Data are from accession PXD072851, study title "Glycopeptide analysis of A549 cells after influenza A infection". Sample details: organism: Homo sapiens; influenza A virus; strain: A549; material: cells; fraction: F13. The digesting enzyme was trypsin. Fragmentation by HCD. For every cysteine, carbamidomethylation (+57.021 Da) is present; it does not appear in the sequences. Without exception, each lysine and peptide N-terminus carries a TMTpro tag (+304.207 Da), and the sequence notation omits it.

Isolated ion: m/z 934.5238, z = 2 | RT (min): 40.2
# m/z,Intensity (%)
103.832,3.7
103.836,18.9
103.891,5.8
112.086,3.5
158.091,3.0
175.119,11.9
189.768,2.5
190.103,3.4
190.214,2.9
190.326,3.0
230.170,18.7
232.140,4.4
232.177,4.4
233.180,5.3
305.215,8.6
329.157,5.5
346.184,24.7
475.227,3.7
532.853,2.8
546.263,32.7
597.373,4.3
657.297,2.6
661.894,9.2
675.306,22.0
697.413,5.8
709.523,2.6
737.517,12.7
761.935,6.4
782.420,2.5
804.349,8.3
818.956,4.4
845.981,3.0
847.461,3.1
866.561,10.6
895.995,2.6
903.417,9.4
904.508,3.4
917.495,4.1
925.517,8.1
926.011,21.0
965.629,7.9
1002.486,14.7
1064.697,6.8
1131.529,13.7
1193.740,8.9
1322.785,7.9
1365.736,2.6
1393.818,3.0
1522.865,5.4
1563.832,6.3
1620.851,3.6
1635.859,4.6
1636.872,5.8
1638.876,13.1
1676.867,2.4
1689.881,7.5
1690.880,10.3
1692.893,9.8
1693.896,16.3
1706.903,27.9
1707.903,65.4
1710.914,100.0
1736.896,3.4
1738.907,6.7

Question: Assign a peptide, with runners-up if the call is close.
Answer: KEVVEEAENGR - 0.99

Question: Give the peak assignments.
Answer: [(112.086, "imm(R-NH3)"), (158.091, "y1-NH3"), (175.119, "y1"), (232.140, "y2"), (305.215, "cleaved tag"), (329.157, "y3-NH3"), (346.184, "y3"), (475.227, "y4"), (546.263, "y5"), (597.373, "b5++"), (657.297, "y6-H2O"), (661.894, "b6++"), (675.306, "y6"), (697.413, "b7++"), (709.523, "a1"), (737.517, "b1"), (761.935, "b8++"), (804.349, "y7"), (818.956, "b9++"), (847.461, "b10++"), (866.561, "b2"), (903.417, "y8"), (925.517, "precursor-H2O++"), (926.011, "precursor-NH3++"), (965.629, "b3"), (1002.486, "y9"), (1064.697, "b4"), (1131.529, "y10"), (1193.740, "b5"), (1322.785, "b6"), (1393.818, "b7"), (1522.865, "b8")]

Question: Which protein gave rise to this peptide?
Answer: Prothymosin alpha (PTMA, P06454, Homo sapiens), residues 21 to 31.

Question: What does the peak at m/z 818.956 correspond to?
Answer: m/z 818.956, ion b9++, the first 9 residues (KEVVEEAEN), charge 2+.

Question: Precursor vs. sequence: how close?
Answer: The computed m/z is 934.5221; the error is therefore +1.8 ppm.